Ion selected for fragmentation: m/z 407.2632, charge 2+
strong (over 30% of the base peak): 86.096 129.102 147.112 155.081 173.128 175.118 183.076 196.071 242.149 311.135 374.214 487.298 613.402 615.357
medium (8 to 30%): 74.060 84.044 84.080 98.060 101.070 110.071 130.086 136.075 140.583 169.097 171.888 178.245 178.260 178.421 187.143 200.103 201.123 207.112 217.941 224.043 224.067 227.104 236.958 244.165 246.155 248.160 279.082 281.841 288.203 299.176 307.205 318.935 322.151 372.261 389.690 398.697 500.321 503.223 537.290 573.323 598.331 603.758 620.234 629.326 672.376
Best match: TVIQKPK [strong, 95%]
Mods: none; Mass error: -0.2 ppm; Share of listed intensity explained: 35%; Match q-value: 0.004; Order not shown by the fragments: T1-V2
Assigned peaks:
74.060	a1
84.044	Q-NH3 immonium
84.080	K-NH3 immonium
86.096	L/I immonium
101.070	Q immonium
129.102	y1-H2O
130.086	y1-NH3
147.112	y1
173.128	a2
201.123	b2
242.149	y4-NH3++
244.165	y2
307.205	y5++
372.261	y3
500.321	y4
613.402	y5

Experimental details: Recorded for this sample: organism: Saccharomyces cerevisiae. The digestion used trypsin. Which fragmentation method? HCD.